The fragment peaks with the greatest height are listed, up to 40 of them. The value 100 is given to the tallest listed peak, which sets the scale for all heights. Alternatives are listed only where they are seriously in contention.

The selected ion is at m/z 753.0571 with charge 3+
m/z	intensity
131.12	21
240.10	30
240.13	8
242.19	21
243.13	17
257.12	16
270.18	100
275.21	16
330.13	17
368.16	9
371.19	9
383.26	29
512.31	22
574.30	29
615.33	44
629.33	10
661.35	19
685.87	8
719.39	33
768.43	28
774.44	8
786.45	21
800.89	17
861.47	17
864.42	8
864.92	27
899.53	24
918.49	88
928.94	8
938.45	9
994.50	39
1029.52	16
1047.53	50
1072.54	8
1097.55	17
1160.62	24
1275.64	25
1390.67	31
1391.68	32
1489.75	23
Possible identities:
* IK[Formyl]LEQQVDDLEGSLEQEKK (prob. 0.45)
* [Formyl]-IKLEQQVDDLEGSLEQEKK (prob. 0.45)
The doubt is over which residue is modified.
Neutral mass: 2256.149 Da
Marked peaks, assuming the first: 242.19 [a2] | 243.13 [internal LE] | 257.12 [internal QQ] | 270.18 [b2] | 275.21 [y2] | 330.13 [internal VDD] | 371.19 [internal LEQ] | 383.26 [b3] | 512.31 [b4] | 629.33 [y11-18^2] | 661.35 [y5] | 768.43 [b6] | 774.44 [y6] | 800.89 [y14-17^2] | 861.47 [y7] | 864.42 [y15-18^2] | 864.92 [y15-17^2] | 918.49 [y8] | 928.94 [y16-18^2] | 994.50 [y17^2] | 1029.52 [y9-18] | 1047.53 [y9] | 1072.54 [y18^2] | 1097.55 [b9] | 1160.62 [y10] | 1275.64 [y11] | 1390.67 [y12] | 1391.68 [y12 13C] | 1489.75 [y13]

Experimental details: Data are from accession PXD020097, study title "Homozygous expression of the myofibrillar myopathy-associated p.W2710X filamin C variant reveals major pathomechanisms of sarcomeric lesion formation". Material from Mus musculus was analysed. Recorded for this sample: material: soleus muscle fiber sarcoplasm, laser-microdissected; extract: tryptic digest. Protease used: trypsin. For these measurements the instrument was Q Exactive.